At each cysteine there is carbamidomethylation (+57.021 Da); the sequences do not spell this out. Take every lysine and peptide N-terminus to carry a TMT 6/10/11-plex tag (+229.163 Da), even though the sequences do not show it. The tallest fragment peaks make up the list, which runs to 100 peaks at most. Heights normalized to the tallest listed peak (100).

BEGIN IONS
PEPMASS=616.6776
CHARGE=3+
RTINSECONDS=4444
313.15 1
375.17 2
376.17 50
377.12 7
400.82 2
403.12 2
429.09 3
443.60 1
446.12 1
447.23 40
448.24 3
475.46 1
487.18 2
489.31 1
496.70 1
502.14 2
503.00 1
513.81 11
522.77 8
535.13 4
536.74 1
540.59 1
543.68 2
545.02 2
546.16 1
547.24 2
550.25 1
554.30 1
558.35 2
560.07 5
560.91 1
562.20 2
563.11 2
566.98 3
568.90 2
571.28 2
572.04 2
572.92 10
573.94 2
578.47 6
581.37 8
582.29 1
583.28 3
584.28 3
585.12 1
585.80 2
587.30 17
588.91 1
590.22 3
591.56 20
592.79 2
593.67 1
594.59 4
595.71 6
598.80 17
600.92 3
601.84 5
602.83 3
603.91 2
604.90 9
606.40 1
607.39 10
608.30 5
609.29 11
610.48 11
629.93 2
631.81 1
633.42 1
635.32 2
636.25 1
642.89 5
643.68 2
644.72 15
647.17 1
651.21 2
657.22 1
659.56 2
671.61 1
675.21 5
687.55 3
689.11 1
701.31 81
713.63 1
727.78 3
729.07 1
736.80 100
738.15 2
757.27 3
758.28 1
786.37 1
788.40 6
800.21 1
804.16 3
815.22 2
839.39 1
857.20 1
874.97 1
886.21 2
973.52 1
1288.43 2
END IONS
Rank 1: MVSPIESAEDLAK [almost certain, 99%]
Molecular formula: C75[13C]8H140N16[15N]2O26S
Calculated monoisotopic mass: 1847.0116 Da
Intensity explained: 57%
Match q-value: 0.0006
Observed mass: 1847.011 Da
Residues the ladder does not order: M1-S3, P4-I5, E6-A8
Fragment assignments: 376.17 -> y1, 377.12 -> y1 13C, 447.23 -> y2, 448.24 -> y2 13C, 513.81 -> b8-H2O^2, 522.77 -> b8^2, 547.24 -> b3, 587.30 -> b9^2, 644.72 -> b10^2, 675.21 -> y4, 701.31 -> b11^2, 736.80 -> b12^2, 757.27 -> b5, 758.28 -> b5 13C

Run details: Sampled organism(s): Mus musculus. Proteins were cut into peptides with trypsin. Fragmentation was done with CID. Fragments were measured at unit resolution, so match them within 0.5 m/z.